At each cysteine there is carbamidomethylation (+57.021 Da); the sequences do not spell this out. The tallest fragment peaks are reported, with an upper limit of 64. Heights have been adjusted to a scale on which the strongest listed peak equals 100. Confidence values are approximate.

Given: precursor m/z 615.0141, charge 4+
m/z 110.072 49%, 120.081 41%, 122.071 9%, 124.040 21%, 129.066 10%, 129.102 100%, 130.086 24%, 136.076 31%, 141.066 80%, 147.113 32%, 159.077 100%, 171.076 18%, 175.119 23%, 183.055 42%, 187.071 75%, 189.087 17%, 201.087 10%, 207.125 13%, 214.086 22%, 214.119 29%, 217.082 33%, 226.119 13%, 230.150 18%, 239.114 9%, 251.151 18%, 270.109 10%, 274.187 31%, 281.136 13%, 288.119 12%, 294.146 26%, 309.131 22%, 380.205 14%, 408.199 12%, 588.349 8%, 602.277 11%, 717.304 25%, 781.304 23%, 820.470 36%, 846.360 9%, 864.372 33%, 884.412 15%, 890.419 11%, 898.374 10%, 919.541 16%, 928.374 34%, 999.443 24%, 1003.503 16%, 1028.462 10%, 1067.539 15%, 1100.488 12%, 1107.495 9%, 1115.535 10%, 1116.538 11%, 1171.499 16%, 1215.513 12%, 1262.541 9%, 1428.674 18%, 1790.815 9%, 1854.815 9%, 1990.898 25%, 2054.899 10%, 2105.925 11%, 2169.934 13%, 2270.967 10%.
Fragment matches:
ion	m/z
y1 +K	147.113
y2 +M[Oxidation]	294.146
y6	781.304
y7 +F	928.374
y9 +DK	1171.499
y15	1854.815
y17 +AE	2054.899
y18 +D	2169.934
y19 +T	2270.967
b2 +GE	187.071
b3 +T	288.119
y1-H2O	129.102
y1-NH3	130.086
y2-CH4SO	230.150
y5-CH4SO	602.277
y6-CH4SO	717.304
y7-CH4SO	864.372
y9-CH4SO	1107.495
y15-CH4SO	1790.815
y17-CH4SO	1990.898
y18-CH4SO	2105.925
b3-H2O	270.109
a2	159.077
imm(F)	120.081
Possible sequences:
- GETDAEVRPESDDKFDENEM[Oxidation]K: 90%
Modified residues: oxidation on M20; Mass error: -0.5 ppm; Share of listed intensity explained: 46%; Precursor neutral mass: 2456.027 Da; Residues the ladder does not order: G1-E2, A5-E6, V7-D12, D13-K14, D16-E19

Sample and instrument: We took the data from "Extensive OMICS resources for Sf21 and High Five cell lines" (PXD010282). Organisms in this study: Spodoptera frugiperda and Trichoplusia ni. Sample details: strain: Sf21; material: cells; extract: tryptic peptides, high pH reversed-phase prefractionated; method: MaxQuant Andromeda peak list, HCD FTMS. For digestion, trypsin was used. Where isotope peaks gave a fragment's charge, it was converted to its singly charged m/z.